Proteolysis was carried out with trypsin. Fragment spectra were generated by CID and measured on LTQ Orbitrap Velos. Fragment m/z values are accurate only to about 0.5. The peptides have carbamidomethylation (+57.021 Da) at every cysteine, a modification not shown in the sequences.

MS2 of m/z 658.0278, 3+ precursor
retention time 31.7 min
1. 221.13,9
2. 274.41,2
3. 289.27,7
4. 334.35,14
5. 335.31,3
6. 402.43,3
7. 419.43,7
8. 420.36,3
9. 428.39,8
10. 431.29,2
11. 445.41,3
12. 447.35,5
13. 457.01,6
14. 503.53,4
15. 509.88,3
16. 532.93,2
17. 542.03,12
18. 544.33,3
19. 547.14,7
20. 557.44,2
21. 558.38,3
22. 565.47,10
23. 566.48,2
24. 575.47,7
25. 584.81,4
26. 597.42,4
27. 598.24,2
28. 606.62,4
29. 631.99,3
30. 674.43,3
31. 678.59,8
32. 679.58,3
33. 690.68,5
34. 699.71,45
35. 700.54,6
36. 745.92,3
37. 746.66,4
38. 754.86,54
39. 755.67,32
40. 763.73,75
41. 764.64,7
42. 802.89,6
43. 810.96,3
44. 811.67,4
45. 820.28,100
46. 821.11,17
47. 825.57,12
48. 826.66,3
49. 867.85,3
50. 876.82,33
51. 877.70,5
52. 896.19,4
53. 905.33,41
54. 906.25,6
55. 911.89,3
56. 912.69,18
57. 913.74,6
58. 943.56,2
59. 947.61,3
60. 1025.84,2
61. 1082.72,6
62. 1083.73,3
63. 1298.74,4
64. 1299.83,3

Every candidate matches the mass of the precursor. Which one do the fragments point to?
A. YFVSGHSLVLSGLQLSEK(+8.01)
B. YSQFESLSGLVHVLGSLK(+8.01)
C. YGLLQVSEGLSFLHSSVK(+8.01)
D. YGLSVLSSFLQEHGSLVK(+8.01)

C, sequence YGLLQVSEGLSFLHSSVK(+8.01).

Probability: 0.99
Annotated peaks:
ion	m/z
b2	221.13
b3	334.35
a4	419.43
y4	428.39
b4	447.35
y8^2+	457.01
y10^2+	542.03
b5-18	557.44
b5-17	558.38
y5	565.47
y5 iso1	566.48
b5	575.47
y11^2+	606.62
b6	674.43
y6	678.59
y6 iso1	679.58
y13^2+	699.71
y14^2+	763.73
y15^2+	820.28
y7	825.57
y7 iso1	826.66
y16^2+	876.82
y17^2+	905.33
y8	912.69
y8 iso1	913.74
b9	947.61
y9	1025.84
y10	1082.72
y10 iso1	1083.73
y12	1298.74
y12 iso1	1299.83